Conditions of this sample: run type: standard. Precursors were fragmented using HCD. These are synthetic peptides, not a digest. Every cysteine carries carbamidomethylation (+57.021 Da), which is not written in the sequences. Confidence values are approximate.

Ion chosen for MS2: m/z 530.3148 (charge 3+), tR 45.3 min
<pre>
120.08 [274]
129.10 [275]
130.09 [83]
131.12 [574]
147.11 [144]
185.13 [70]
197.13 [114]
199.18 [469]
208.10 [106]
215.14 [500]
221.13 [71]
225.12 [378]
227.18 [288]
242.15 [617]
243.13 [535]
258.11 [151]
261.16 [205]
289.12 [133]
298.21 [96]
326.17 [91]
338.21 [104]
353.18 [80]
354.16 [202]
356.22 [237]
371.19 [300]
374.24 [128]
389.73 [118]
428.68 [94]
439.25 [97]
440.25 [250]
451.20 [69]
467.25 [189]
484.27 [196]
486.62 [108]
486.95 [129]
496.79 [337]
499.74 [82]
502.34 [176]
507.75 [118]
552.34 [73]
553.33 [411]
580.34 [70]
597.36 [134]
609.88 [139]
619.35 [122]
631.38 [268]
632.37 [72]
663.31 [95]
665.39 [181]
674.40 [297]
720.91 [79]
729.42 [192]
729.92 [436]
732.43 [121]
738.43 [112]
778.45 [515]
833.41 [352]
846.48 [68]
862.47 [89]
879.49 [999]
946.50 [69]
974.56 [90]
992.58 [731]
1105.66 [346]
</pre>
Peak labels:
147.11 → y1 +K
261.16 → y2 +N
374.24 → y3 +I
502.34 → y4 +K
631.38 → y5 +E
778.45 → y6 +F
389.73 → y6++
879.49 → y7 +T
440.25 → y7++
992.58 → y8 +L
496.79 → y8++
1105.66 → y9 +I
553.33 → y9++
609.88 → y10++ +I
674.40 → y11++ +E
738.43 → y12++ +Q
242.15 → b2 +LQ
371.19 → b3 +E
484.27 → b4 +I
597.36 → b5 +I
129.10 → y1-H2O
130.09 → y1-NH3
862.47 → y7-NH3
974.56 → y8-H2O
665.39 → y11-H2O++
729.42 → y12-H2O++
729.92 → y12-NH3++
225.12 → b2-NH3
353.18 → b3-H2O
354.16 → b3-NH3
467.25 → b4-NH3
580.34 → b5-NH3
197.13 → int. LT-H2O
199.18 → int. II-CO
215.14 → int. LT
227.18 → int. II
243.13 → int. EI
258.11 → int. QE
338.21 → int. EII-H2O
356.22 → int. EII
120.08 → imm F
Top hit: LQEIILTFEKINK
Posterior probability: 0.99
Competing matches: none close
Formula: C74H125N17O21; Theoretical neutral mass: 1587.9236 Da; Precursor mass error: -0.6 ppm; Share of listed intensity explained: 80%; Stretches of unproven order: none